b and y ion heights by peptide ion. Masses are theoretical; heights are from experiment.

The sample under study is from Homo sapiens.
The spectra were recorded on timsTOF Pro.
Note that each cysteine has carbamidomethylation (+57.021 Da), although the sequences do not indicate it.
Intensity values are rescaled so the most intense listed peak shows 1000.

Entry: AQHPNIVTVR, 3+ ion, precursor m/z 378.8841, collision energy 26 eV
798.4832: 363 "y7"
548.2576: 620 "b5"
474.3035: 224 "y4"
375.2350: 397 "y3"
337.1619: 1000 "b3"

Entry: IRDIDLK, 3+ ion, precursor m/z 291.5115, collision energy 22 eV
613.3304: 950 "b5"
603.3348: 1000 "y5"
488.3079: 810 "y4"
385.2194: 780 "b3"
375.2238: 600 "y3"
270.1924: 920 "b2"
260.1969: 710 "y2"

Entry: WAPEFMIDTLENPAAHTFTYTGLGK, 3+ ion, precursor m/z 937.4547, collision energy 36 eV
1363.7004: 173 "y13"
1312.6387: 854 "y24++"
1277.1201: 545 "y23++"
910.9625: 563 "y17++"
875.4120: 1000 "b7"
739.3754: 536 "y14++"
258.1237: 627 "b2"

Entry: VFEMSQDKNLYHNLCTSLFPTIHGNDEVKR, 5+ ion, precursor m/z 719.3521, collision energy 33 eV
1355.6300: 106 "b11"
1265.6597: 79 "y11"
1201.0895: 79 "y20++"
1168.6069: 94 "y10"
1091.0088: 152 "b18++"
1079.4827: 52 "b9"
1067.5592: 99 "y9"
1051.0284: 116 "y18++"
1034.4668: 108 "b17++"
994.0069: 153 "y17++"
954.4752: 231 "y8"
940.4269: 143 "b15++"
937.4649: 135 "y16++"
857.4496: 165 "y15++"
837.3447: 132 "b7"
817.4163: 451 "y7"
806.9257: 127 "y14++"
763.4097: 90 "y13++"
760.3948: 102 "y6"
746.8481: 103 "b12++"
722.3178: 67 "b6"
706.8677: 446 "y12++"
678.3187: 97 "b11++"
646.3519: 77 "y5"
633.3335: 1000 "y11++"
584.8071: 107 "y10++"
540.2449: 36 "b9++"
534.2833: 93 "y9++"
531.3250: 143 "y4"
507.2272: 81 "b4"
477.7412: 341 "y8++"
409.2118: 128 "y7++"
402.2823: 110 "y3"
376.1867: 63 "b3"
303.2139: 146 "y2"
247.1441: 201 "b2"

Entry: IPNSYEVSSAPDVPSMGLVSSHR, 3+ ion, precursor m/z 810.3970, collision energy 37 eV
1070.5411: 285 "y10"
973.4884: 453 "y9"
886.4564: 416 "y8"
755.4158: 416 "y7"
698.3944: 723 "y6"
585.3104: 431 "y5"
585.3084: 197 "y11++"
535.7742: 781 "y10++"
486.2419: 1000 "y4"
399.2099: 525 "y3"
378.2116: 737 "y7++"

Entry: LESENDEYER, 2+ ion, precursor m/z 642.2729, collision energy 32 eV
1170.4546: 383 "y9"
1041.4120: 1000 "y8"
954.3799: 406 "y7"
825.3373: 328 "y6"
711.2944: 433 "y5"
596.2675: 294 "y4"
573.2515: 344 "b5"
467.2249: 383 "y3"
304.1616: 639 "y2"

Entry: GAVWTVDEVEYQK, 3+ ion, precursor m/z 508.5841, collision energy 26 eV
910.4153: 628 "y7"
795.3883: 988 "y6"
729.3566: 430 "b7"
666.3457: 570 "y5"
648.8090: 779 "y10++"
614.3297: 779 "b6"
567.2773: 837 "y4"
515.2612: 1000 "b5"
438.2347: 721 "y3"
414.2136: 372 "b4"

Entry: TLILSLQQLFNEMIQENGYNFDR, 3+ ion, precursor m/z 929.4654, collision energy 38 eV
1386.6107: 725 "y11"
1255.5702: 294 "y10"
1142.4861: 618 "y9"
1014.4276: 431 "y8"
888.8859: 176 "y14++"
885.3849: 118 "y7"
771.3420: 1000 "y6"
769.4818: 706 "b7"
714.3206: 422 "y5"
551.2573: 735 "y4"
328.2231: 127 "b3"

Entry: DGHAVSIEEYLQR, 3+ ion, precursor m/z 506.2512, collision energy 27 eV
1037.5262: 73 "y8"
938.4214: 300 "b9"
837.4101: 413 "y6"
809.3788: 867 "b8"
708.3675: 620 "y5"
680.3362: 307 "b7"
579.3250: 780 "y4"
567.2521: 713 "b6"
480.2201: 280 "b5"
469.7143: 220 "b9++"
416.2616: 993 "y3"
381.1517: 467 "b4"
310.1146: 547 "b3"
303.1775: 1000 "y2"

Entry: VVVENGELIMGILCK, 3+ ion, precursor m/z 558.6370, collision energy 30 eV
1376.6913: 130 "y12"
1133.6057: 146 "y10"
953.5302: 57 "b9"
947.5417: 162 "y8"
840.4462: 169 "b8"
834.4576: 443 "y7"
727.3621: 333 "b7"
721.3735: 1000 "y6"
598.3195: 217 "b6"
590.3331: 911 "y5"
567.3065: 167 "y10++"
541.2980: 306 "b5"
533.3116: 103 "y4"
427.2551: 100 "b4"
420.2275: 361 "y3"
307.1435: 365 "y2"
298.2125: 237 "b3"

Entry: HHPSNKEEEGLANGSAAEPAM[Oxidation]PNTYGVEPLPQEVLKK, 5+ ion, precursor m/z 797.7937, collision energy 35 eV
1600.8945: 230 "y14"
1499.8468: 155 "y13"
1443.6611: 418 "b13"
1325.0853: 230 "b25++"
1180.6936: 184 "y10"
1128.5826: 264 "y20++"
1088.4756: 243 "b9"
1087.4821: 197 "b21++"
1064.0614: 456 "y19++"
1051.6510: 184 "y9"
1013.9643: 284 "b20++"
980.0164: 218 "y17++"
978.4457: 84 "b19++"
959.4330: 38 "b8"
929.9194: 619 "b18++"
906.4987: 816 "y16++"
865.3981: 410 "b17++"
841.5142: 544 "y7"
830.3904: 439 "b7"
829.8795: 1000 "b16++"
800.9509: 301 "y14++"
794.3610: 163 "b15++"
750.8449: 464 "b14++"
744.4614: 197 "y6"
722.3342: 322 "b13++"
665.3127: 418 "b12++"
629.7942: 490 "b11++"
616.4028: 125 "y5"
573.2528: 176 "b5"
573.2521: 477 "b10++"
544.7414: 272 "b9++"
526.3292: 456 "y9++"
487.3603: 414 "y4"
480.2201: 335 "b8++"
459.2099: 469 "b4"
421.2607: 444 "y7++"
388.2918: 510 "y3"
275.2078: 347 "y2"
275.1251: 565 "b2"

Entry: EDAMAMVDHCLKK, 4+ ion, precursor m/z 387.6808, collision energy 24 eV
800.4083: 380 "y6"
685.3814: 226 "y5"
548.3225: 621 "y4"
518.1915: 387 "b5"
450.2420: 1000 "y7++"
343.1943: 489 "y5++"
316.1139: 401 "b3"